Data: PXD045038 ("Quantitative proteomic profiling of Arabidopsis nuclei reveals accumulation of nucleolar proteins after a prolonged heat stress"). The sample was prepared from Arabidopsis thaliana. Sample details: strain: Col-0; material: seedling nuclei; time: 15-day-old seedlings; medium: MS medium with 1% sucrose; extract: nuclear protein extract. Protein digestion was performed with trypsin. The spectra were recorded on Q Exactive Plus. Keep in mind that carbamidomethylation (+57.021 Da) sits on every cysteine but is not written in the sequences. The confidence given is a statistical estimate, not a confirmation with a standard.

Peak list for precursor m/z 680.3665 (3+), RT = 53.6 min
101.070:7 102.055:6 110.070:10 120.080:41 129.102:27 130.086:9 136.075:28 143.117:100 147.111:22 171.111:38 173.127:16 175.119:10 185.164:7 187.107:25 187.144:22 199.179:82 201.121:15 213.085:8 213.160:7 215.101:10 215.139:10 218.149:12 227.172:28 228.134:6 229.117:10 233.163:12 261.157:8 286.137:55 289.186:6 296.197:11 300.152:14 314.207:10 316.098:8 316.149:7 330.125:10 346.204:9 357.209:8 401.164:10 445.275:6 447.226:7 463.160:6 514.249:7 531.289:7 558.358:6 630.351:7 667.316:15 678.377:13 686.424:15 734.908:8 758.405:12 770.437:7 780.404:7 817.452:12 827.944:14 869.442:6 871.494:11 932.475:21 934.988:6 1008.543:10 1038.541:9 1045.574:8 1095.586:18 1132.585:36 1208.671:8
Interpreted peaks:
143.117  a2
286.137  b3
120.080  imm F
171.111  b2
129.102  y1-H2O
187.107  DV-CO internal
147.111  y1
1095.586  y10
201.121  y2-NH3
827.944  y15^2
300.152  DAL internal
678.377  y12^2
758.405  y7
233.163  LF-CO internal
218.149  y2
871.494  y8
229.117  LD internal
330.125  DVD internal
1008.543  y9
110.070  imm H
401.164  DVDA internal
215.101  DV internal
130.086  y1-NH3
1208.671  y11
734.908  y13^2
261.157  LF internal
531.289  y5
630.351  y6
514.249  y5-NH3
770.437  y14^2
101.070  imm Q
289.186  y3
934.988  y17^2
228.134  QV internal
Shortlist:
#1 GLDVDALFISHIQVNQAAK: 0.99
PTMs: none
Elemental formula: C91H147N25O28
Cleavages seen: 16 of 18
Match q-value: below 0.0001
Stretches of unproven order: G1-L2, N15-Q16
Likely interfering peptide: LISLDMGALVAGAK (2+, m/z 679.89): b2 227.172, b3 314.207, y4 346.204, y5 445.275, y6 558.358, y9 817.452, y10 932.475